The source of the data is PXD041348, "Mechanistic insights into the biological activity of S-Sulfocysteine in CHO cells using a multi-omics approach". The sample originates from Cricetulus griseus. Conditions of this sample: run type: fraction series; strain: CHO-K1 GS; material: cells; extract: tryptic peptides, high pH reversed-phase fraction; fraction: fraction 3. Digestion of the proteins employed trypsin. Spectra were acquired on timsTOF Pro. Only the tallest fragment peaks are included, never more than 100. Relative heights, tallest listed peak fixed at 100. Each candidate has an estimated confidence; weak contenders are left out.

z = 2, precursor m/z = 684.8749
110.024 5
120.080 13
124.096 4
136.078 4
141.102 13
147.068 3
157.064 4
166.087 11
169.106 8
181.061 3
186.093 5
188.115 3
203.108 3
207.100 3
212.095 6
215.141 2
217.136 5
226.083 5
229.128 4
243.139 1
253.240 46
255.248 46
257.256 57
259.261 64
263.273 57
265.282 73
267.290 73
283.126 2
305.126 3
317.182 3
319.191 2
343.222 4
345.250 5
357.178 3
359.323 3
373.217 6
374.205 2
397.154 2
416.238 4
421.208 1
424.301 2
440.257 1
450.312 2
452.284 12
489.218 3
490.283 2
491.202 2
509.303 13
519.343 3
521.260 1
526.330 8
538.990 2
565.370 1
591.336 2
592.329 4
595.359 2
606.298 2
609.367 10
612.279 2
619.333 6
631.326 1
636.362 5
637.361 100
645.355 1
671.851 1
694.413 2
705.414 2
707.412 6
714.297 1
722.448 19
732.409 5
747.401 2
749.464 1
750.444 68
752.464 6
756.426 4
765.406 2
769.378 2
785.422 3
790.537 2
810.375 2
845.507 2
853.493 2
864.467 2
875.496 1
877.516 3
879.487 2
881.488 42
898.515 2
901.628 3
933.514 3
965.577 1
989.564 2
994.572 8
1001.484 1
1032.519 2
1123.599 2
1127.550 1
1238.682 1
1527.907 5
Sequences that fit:
#1 [TMTpro]-FGQIMIENL: near certain, 98%
Calculated monoisotopic mass: 1367.7444 Da
Precursor mass error: -6.7 ppm
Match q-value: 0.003
Measured neutral mass: 1367.735 Da
Termini: one end was not made by the enzyme
Order not fixed by the main ion series: N8-L9
Peak annotations: {"b3": 637.361, "b4": 750.444, "b5": 881.488, "a4": 722.448, "b2": 509.303, "imm F": 120.080, "b1": 452.284, "a3": 609.367, "b6": 994.572, "y3-H2O": 357.178, "b5-NH3": 864.467, "a5": 853.493, "b7": 1123.599}